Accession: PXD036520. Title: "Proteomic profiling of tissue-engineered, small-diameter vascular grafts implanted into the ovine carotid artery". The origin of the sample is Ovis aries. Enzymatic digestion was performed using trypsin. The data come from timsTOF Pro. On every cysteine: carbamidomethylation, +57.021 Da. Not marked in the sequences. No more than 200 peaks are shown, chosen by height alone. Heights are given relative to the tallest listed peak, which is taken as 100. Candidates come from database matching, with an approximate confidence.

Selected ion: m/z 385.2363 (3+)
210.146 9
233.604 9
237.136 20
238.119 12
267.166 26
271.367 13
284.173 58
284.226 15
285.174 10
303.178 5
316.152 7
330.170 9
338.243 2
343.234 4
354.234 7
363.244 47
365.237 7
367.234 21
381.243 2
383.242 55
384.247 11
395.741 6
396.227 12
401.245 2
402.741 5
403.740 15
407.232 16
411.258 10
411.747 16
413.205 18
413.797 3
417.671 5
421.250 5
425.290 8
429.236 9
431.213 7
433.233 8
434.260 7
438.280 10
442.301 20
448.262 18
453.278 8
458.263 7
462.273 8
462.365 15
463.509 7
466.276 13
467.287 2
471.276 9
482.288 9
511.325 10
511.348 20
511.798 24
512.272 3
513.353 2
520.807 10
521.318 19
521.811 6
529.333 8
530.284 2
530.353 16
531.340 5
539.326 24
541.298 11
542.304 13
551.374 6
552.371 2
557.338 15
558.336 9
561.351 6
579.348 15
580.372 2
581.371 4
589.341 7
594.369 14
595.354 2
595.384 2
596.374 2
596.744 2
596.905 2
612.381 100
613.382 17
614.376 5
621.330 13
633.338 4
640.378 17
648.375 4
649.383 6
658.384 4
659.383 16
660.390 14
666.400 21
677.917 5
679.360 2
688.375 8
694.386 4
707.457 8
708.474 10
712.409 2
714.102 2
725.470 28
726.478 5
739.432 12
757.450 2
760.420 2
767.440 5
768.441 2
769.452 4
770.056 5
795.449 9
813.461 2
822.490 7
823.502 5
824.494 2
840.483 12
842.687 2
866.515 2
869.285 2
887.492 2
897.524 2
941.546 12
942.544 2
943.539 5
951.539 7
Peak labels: y2 +HK (284.173), y3 +V (383.242), y5 +TK (612.381), y6 +L (725.470), y8 +TD (941.546), y8++ (471.276), y9++ +V (520.807), b4 (429.236), y5-H2O (594.369), y5-NH3 (595.354), y6-H2O (707.457), y6-H2O++ (354.234), y7-H2O (822.490), y7-H2O++ (411.747), y8-H2O++ (462.273), int(VTD) (316.152), int(LTK) (343.234), int(TDLT) (431.213), int(LTKV) (442.301), int(DLTK) (458.263), int(TKVH) (466.276), y2 isotope (285.174), y3 isotope (384.247), y5 isotope (613.382), y6 isotope (726.478), y8 isotope (942.544)
Peptide call: IVTDLTKVHK - uncertain / LVTDLTKVHK - uncertain
The sequence fits with Ile and with Leu.
Observed mass: 1152.687 Da